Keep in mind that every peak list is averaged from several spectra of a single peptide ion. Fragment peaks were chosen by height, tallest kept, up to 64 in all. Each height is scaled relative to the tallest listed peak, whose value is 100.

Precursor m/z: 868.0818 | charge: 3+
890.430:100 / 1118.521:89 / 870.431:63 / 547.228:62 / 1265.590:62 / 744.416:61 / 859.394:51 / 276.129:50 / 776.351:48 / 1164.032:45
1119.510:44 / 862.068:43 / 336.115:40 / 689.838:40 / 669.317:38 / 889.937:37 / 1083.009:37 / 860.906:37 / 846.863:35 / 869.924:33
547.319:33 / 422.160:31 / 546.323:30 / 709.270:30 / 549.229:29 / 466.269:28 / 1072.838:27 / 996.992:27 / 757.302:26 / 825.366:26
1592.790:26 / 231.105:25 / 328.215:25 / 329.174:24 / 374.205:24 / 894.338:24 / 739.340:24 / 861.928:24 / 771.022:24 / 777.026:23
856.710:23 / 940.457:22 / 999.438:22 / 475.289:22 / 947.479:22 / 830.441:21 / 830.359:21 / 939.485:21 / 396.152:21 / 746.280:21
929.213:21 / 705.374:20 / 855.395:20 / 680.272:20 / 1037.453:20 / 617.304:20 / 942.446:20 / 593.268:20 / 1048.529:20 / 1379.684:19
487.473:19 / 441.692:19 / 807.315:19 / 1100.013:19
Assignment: QFYGDNVGETILFGDSDPTSSKPK
Certainty: 0.90
Not ruled out: none close
Mods: none | Molecular formula: C115H172N28O41 | Calculated monoisotopic mass: 2601.2235 Da | Intensity explained: 34%
Matched peaks: b2 = 276.129; internal TIL = 328.215; internal YGD = 336.115; b3-NH3 = 422.160; internal TILF = 475.289; y5 = 546.323; y13^2 = 689.838; y7 = 744.416; b7-NH3 = 807.315; parent-H2O^3 = 862.068; y17^2 = 889.937; y18^2 = 939.485; y11 = 1118.521; y11 iso1 = 1119.510; y22^2 = 1164.032; y12 = 1265.590; y15 = 1592.790

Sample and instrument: The material is from Zea mays. Fragmentation technique: CID.